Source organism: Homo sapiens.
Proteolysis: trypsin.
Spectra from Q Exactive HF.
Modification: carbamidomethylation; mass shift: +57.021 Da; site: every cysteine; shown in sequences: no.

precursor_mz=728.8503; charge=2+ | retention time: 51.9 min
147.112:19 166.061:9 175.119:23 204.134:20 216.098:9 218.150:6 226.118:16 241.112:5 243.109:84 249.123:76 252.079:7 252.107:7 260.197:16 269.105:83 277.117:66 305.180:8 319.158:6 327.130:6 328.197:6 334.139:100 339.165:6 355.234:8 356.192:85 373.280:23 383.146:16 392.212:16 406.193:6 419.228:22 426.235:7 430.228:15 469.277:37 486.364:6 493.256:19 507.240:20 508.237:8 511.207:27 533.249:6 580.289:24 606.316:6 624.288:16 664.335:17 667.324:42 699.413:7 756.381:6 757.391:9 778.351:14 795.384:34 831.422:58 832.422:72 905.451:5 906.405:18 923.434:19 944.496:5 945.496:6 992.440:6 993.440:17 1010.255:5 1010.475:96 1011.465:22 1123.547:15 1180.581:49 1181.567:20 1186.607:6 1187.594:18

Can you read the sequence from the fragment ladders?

The precursor has m/z 728.8503 and charge 2+, which gives a neutral mass of 1455.686 Da.

y ladder (C-terminus first), start = water + proton (19.018):
y1 147.112: +128.094 = K
y2 218.150: +71.038 = A
y3 305.180: +87.030 = S
y4 392.212: +87.032 = S
y5 493.256: +101.044 = T
y6 580.289: +87.033 = S
y7 667.324: +87.035 = S
y8 795.384: +128.060 = Q
y9 923.434: +128.050 = Q
y10 1010.475: +87.041 = S
y11 1123.547: +113.072 = L/I
y12 1180.581: +57.034 = G
Subtracting the last y ion from MH+: 276.11 = maybe E + F; order not shown

b ladder, starting at 1.007 for a proton, read from the N-terminus:
b2 277.117: +276.110 = maybe E + F; order not shown
b3 334.139: +57.022 = G

Together the steps give <gap 276.110>GLSQQSSTSSAK, with each open stretch written as its mass. L = Leu or Ile.

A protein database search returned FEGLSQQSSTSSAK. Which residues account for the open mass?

- FE: calculated 276.111, observed 276.110
Whole peptide: calculated 1455.684 Da, measured 1455.686.

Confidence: firm
Peak annotations:
147.11,y1
218.15,y2
305.18,y3
392.21,y4
493.26,y5
580.29,y6
667.32,y7
795.38,y8
923.43,y9
1010.48,y10
1123.55,y11
1180.58,y12
277.12,b2
334.14,b3
778.35,y8-NH3
906.41,y9-NH3
993.44,y10-NH3
249.12,a2
216.10,internal SQ